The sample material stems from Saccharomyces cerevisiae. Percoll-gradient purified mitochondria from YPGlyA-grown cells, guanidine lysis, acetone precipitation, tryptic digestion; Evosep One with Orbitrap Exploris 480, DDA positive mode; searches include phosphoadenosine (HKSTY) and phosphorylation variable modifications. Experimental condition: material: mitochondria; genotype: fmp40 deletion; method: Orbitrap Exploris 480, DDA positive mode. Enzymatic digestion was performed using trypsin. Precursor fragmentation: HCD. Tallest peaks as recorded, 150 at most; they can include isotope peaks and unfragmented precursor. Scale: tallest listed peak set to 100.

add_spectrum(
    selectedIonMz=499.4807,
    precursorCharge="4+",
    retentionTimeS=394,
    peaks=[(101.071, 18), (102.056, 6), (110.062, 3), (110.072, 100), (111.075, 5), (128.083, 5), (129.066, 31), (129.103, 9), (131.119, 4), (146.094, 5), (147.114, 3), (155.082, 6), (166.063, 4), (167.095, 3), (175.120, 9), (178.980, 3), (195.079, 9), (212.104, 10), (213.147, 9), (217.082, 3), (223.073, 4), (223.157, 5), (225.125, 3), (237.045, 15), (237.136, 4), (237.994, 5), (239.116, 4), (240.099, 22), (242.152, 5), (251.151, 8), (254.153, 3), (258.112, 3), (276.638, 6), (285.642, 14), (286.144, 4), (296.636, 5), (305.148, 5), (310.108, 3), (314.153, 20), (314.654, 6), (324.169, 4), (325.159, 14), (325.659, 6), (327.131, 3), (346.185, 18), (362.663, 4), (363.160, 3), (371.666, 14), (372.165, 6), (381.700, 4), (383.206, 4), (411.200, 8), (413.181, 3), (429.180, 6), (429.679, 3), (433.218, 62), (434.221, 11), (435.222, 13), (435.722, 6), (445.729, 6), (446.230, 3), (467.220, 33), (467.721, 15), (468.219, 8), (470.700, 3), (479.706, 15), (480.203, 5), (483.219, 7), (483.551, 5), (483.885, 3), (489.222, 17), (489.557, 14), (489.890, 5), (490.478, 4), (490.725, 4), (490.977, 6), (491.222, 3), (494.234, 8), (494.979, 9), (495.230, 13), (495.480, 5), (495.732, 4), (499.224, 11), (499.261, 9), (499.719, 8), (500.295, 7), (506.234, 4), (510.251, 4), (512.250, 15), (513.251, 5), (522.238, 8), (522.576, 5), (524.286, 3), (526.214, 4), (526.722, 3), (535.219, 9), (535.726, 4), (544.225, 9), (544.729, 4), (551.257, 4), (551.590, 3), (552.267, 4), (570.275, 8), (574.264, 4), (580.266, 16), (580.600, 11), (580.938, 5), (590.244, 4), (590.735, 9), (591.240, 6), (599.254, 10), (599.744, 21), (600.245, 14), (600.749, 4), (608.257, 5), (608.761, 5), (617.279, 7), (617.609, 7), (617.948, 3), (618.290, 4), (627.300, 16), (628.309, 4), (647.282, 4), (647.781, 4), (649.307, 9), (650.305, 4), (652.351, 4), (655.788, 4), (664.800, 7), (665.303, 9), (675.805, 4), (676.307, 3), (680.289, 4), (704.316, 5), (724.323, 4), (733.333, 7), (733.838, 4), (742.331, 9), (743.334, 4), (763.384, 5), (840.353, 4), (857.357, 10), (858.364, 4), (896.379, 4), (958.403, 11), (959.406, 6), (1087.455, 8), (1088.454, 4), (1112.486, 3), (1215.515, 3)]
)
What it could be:
1. QQSSVHLQETDDGHSGNR - 0.99
Elemental formula: C78H123N29O33
Error: +4.9 ppm
Share of listed intensity explained: 68%
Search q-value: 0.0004
From protein: Meiotic sister-chromatid recombination protein 6, mitochondrial (MSC6, Q08818)
Location: 30-47
Explained peaks: y1 = 175.120, y3 = 346.185, y4 = 433.218, y5 = 570.275, y5++ = 285.642, y6 = 627.300, y6++ = 314.153, y7 = 742.331, y7++ = 371.666, y8 = 857.357, y8++ = 429.180, y9 = 958.403, y9++ = 479.706, y10 = 1087.455, y10++ = 544.225, y11 = 1215.515, y11++ = 608.257, y12++ = 664.800, y13++ = 733.333, y13+++ = 489.222, y14+++ = 522.238, y15+++ = 551.257, y16+++ = 580.266, y5-H2O = 552.267, y5-H2O++ = 276.638, y6-H2O++ = 305.148, y7-H2O = 724.323, y7-H2O++ = 362.663, y9-H2O++ = 470.700, y10-H2O++ = 535.219, y11-H2O++ = 599.254, y11-NH3++ = 599.744, y12-H2O++ = 655.788, b2-H2O = 239.116, b2-NH3 = 240.099, b3-NH3 = 327.131, b4-H2O = 413.181, b5-H2O = 512.250, b6-H2O = 649.307, b6-H2O++ = 325.159, b7-NH3 = 763.384, b7-H2O++ = 381.700, b8-H2O++ = 445.729, b9-H2O++ = 510.251, b11-H2O++ = 618.290, b12-H2O++ = 675.805, b13-H2O++ = 704.316, a1 = 101.071, precursor-H2O++++ = 494.979, precursor-NH3++++ = 495.230, int. TD = 217.082, int. HL-CO = 223.157, int. VH = 237.136, int. LQ = 242.152, int. HL = 251.151, int. QE = 258.112, int. SVH = 324.169, int. SSVH = 411.200, immonium E = 102.056, immonium H = 110.072, immonium H isotope = 111.075, y5++ isotope = 286.144, y6++ isotope = 314.654, b6-H2O++ isotope = 325.659, y7++ isotope = 372.165, y8++ isotope = 429.679, y4 isotope = 434.221, b8-H2O++ isotope = 446.230, y13+++ isotope = 489.557, y13+++ 2nd isotope = 489.890, precursor-NH3++++ isotope = 495.480, precursor-NH3++++ 2nd isotope = 495.732, b5-H2O isotope = 513.251, y14+++ isotope = 522.576, y10-H2O++ isotope = 535.726, y10++ isotope = 544.729, y15+++ isotope = 551.590, y16+++ isotope = 580.600, y16+++ 2nd isotope = 580.938, y11-NH3++ isotope = 600.245, y11-NH3++ 2nd isotope = 600.749, y11++ isotope = 608.761, y6 isotope = 628.309, b6-H2O isotope = 650.305, y12++ isotope = 665.303, b12-H2O++ isotope = 676.307, y13++ isotope = 733.838, y7 isotope = 743.334, y8 isotope = 858.364, y9 isotope = 959.406, y10 isotope = 1088.454